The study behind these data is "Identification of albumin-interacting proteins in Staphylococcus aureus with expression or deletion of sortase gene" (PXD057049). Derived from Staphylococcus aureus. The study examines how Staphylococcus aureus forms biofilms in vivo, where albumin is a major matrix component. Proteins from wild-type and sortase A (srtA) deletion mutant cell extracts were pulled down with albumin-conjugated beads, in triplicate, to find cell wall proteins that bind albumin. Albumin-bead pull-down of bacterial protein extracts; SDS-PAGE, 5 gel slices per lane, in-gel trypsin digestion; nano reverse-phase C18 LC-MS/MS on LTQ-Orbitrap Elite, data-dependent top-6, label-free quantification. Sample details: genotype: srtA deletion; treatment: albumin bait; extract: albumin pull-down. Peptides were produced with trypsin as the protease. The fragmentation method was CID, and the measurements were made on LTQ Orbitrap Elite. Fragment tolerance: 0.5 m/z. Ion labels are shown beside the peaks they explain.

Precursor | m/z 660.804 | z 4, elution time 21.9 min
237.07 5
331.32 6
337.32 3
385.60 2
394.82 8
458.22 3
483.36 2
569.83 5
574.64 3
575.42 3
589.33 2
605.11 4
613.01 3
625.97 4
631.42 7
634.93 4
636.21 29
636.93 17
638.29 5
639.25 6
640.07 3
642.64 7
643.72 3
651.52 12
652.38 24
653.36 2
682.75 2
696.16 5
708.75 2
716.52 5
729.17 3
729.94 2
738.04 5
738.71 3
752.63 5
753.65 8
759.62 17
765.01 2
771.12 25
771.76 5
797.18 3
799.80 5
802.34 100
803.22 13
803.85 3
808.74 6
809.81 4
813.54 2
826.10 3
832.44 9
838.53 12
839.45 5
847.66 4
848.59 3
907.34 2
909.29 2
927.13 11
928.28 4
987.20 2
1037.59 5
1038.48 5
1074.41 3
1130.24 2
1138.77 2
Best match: unknown